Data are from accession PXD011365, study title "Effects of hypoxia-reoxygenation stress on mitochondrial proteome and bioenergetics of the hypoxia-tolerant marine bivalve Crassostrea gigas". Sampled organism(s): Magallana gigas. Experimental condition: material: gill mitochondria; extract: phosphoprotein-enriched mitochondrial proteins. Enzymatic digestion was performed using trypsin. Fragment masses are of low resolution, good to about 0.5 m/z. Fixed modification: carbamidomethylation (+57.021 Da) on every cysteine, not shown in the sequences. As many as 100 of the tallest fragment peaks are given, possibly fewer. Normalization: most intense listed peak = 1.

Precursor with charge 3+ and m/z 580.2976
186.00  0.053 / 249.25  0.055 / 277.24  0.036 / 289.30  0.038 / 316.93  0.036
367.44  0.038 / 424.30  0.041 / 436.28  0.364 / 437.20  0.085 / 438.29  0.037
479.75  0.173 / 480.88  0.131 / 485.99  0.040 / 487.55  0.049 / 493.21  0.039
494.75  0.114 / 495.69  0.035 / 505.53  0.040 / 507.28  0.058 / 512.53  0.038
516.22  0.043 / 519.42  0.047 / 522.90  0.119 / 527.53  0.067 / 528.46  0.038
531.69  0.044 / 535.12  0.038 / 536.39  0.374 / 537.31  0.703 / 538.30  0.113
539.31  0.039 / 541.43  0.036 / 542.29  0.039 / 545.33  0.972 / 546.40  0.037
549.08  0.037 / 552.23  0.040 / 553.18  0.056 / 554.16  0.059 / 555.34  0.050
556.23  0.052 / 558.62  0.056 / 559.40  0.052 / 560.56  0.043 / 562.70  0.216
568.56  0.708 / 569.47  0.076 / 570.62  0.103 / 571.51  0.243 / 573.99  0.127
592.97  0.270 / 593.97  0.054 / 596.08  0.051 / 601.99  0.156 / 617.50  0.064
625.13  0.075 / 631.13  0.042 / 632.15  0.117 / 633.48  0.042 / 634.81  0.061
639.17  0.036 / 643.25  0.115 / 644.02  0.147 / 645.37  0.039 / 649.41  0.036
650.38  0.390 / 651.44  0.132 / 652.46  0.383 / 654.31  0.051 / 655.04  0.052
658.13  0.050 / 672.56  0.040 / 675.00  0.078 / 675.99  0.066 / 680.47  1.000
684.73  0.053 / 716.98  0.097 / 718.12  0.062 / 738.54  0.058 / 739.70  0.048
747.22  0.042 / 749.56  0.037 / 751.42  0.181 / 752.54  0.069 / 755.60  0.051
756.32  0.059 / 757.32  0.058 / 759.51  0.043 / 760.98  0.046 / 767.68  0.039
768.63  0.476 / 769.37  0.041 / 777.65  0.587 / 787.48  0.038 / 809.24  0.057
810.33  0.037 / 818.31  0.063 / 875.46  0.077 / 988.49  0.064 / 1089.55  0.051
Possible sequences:
* NAGEM[Oxidation]IDKLTLTFNR (confident)
Modified residues: oxidation on M5 | Intensity explained: 46% | Backbone bonds with an ion: 8 of 14
Explained peaks: {"436.28": "y(3)", "537.31": "y(4)", "650.38": "y(5)", "751.42": "y(6)", "777.65": "y(13)++", "632.15": "b(6)", "747.22": "b(7)", "875.46": "b(8)", "988.49": "b(9)", "494.75": "b(9)++", "1089.55": "b(10)", "545.33": "b(10)++", "652.46": "b(12)++", "768.63": "y(13)-H2O++", "592.97": "b(11)-H2O++", "643.25": "b(12)-H2O++", "716.98": "b(13)-H2O++", "601.99": "b(11)++ or y(10)-H2O++", "437.20": "y(3) M+1", "538.30": "y(4) M+1", "651.44": "y(5) M+1", "752.54": "y(6) M+1"}